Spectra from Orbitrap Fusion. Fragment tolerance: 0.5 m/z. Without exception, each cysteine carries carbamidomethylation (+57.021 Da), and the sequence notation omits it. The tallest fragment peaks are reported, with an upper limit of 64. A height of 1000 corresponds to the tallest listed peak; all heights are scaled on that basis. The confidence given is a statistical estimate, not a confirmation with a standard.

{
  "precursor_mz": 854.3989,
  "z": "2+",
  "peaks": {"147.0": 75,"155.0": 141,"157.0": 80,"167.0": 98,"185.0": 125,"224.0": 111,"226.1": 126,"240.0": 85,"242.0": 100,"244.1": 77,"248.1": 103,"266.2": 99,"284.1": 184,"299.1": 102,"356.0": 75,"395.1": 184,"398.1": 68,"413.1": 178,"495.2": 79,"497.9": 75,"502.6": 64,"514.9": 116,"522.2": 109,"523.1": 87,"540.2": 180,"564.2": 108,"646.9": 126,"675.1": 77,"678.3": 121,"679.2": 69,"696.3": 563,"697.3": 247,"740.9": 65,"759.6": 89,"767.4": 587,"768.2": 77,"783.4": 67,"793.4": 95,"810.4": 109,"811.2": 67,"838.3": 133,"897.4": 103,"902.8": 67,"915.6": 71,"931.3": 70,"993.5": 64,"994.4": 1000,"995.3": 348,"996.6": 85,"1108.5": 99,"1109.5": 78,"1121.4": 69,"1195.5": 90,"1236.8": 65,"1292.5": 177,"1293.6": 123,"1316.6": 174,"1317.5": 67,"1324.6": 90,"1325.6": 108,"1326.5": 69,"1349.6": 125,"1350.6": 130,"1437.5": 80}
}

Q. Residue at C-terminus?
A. Lysine, written K.

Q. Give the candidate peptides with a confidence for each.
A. SSPSGPSNPSNPSVEEK[+8.0142]
Certainty: very high, 99%
Not ruled out: n/a

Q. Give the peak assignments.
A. 147.0 (a2) | 155.0 (y1) | 157.0 (b2-H2O) | 244.1 (a3) | 266.2 (y2-H2O) | 284.1 (y2) | 395.1 (y3-H2O) | 398.1 (b5-H2O) | 413.1 (y3) | 497.9 (y9++) | 646.9 (y12++) | 678.3 (y6-H2O) | 679.2 (y6-H2O iso1) | 696.3 (y6) | 767.4 (y15++) | 783.4 (a9) | 793.4 (y7-NH3 or b9-H2O) | 810.4 (y7) | 897.4 (y8) | 994.4 (y9) | 995.3 (y9 iso1) | 1108.5 (y10) | 1109.5 (b12) | 1195.5 (y11) | 1292.5 (y12) | 1293.6 (y12 iso1) | 1349.6 (y13) | 1350.6 (y13 iso1)